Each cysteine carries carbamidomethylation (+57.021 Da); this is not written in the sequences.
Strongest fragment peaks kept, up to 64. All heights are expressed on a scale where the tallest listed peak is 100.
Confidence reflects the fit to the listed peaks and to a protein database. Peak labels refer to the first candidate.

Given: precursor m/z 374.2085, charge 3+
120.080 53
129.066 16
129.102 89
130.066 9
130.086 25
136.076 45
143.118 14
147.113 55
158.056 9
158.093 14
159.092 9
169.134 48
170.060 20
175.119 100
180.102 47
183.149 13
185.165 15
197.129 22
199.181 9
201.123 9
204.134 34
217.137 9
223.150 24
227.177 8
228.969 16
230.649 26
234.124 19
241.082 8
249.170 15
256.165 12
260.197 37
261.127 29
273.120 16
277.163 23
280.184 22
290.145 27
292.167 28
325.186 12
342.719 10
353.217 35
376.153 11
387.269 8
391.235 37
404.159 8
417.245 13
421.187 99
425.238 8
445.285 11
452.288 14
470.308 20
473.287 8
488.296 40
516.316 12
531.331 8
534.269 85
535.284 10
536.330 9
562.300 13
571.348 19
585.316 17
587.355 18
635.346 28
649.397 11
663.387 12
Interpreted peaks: {"y1": 175.119, "y2": 290.145, "y3": 421.187, "y4": 534.269, "b2": 292.167, "b3": 391.235, "b4": 488.296, "b5": 587.355, "y1-NH3": 158.093, "y2-NH3": 273.120, "y3-NH3": 404.159, "imm Y": 136.076}
Assignment: YKVPVLMDR, high, 90%
Modifications: none
Elemental formula: C51H85N13O13S
Explained intensity: 33%
Bond coverage: 7 of 8
Precursor neutral mass: 1119.604 Da
Stretches of unproven order: Y1-K2

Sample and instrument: Sample conditions: organism: Metallosphaera javensis; material: whole cells; treatment: none (host monoculture). Digestion protease: trypsin. Fragmentation: HCD; instrument: Orbitrap Exploris 480.